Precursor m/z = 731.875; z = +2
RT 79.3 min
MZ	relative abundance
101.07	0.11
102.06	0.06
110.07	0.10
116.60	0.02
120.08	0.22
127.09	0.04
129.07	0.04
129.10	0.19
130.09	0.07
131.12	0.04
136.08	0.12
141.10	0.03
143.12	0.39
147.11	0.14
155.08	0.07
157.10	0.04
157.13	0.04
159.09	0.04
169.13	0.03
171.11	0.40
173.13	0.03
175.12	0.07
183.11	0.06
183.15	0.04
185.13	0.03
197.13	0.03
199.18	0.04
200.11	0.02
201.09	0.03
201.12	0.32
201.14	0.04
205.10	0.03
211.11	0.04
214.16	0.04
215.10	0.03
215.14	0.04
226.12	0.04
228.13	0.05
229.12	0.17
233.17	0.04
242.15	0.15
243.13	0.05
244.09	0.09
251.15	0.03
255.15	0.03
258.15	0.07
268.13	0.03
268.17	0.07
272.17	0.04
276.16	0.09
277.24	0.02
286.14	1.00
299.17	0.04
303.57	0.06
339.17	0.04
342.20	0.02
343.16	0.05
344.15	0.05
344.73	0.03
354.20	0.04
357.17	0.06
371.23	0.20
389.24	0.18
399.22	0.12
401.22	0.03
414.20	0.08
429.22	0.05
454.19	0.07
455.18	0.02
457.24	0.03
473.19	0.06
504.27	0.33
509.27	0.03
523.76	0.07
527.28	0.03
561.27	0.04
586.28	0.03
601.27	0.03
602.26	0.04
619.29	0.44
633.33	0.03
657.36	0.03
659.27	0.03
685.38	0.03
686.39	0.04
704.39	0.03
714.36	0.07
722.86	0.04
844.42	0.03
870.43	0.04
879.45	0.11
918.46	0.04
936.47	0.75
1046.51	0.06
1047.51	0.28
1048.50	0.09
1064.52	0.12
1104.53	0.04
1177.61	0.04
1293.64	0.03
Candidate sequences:
1. GLDLQGFLN[+0.9840]DLEK (confidence 99%)
Modifications: deamidation on N9
Formula: C65H103N15O23
Matched intensity: 72%
Protein: Aspartate aminotransferase, cytoplasmic (GOT1, P33097)
Protein positions: 168-180
Peak labels: {"101.07": "immonium Q", "102.06": "immonium E", "120.08": "immonium F", "129.10": "y1-H2O+", "130.09": "y1-NH3+", "143.12": "a2+", "147.11": "y1+", "171.11": "b2+", "201.12": "int LD-CO", "205.10": "int GF", "214.16": "int LQ-CO", "215.14": "int LE-CO", "229.12": "int LD", "242.15": "int LQ", "243.13": "int LE", "258.15": "a3+", "276.16": "y2+", "286.14": "b3+", "299.17": "int LQG", "342.20": "int LDL", "344.15": "int LN[+0.9840]D", "357.17": "int DLQ", "371.23": "y3-H2O+", "389.24": "y3+", "399.22": "b4+", "414.20": "int DLQG", "473.19": "int N[+0.9840]DLE", "504.27": "y4+", "509.27": "b5-H2O+", "523.76": "y9-H2O++", "527.28": "b5+", "602.26": "y5-NH3+", "619.29": "y5+", "879.45": "y7+", "918.46": "y8-H2O+", "936.47": "y8+", "1046.51": "y9-H2O+", "1047.51": "y9-NH3+", "1064.52": "y9+", "1177.61": "y10+"}

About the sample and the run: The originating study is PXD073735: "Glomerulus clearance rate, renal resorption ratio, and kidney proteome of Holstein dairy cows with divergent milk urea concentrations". Material from Bos taurus was analysed. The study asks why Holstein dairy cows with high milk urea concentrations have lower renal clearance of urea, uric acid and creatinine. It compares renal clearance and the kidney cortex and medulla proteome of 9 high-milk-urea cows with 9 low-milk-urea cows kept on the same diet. Sample details: strain: German Holstein; material: kidney cortex and medulla; medium: total mixed ration, 15% crude protein. Digestion: trypsin. The instrument was Q Exactive HF.